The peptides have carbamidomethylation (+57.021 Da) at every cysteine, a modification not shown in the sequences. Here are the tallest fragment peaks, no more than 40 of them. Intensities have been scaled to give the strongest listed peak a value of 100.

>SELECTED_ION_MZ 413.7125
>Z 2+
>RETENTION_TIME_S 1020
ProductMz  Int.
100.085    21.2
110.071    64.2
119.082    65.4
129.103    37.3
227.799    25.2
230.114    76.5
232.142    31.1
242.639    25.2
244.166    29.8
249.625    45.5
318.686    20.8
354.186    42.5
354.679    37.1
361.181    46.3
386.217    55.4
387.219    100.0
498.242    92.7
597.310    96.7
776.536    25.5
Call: TQVHEGR
Reliability: confident, 99%
Modified residues: none
Theoretical neutral mass: 825.4093 Da
Precursor mass error: +1.4 ppm
Intensity explained: 53%
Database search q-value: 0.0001
Precursor neutral mass: 825.410 Da
Order not shown by the fragments: T1-Q2, G6-R7
Peak labels: {"232.142": "y2+", "361.181": "y3+", "498.242": "y4+", "249.625": "y4++", "597.310": "y5+", "230.114": "b2+", "354.186": "y6-H2O++", "110.071": "immonium H"}

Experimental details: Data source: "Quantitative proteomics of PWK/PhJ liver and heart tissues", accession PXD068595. Species: Mus musculus. The sample: strain: PWK/PhJ; material: heart. Enzyme: trypsin. Which instrument and fragmentation? Orbitrap Exploris 480 and HCD.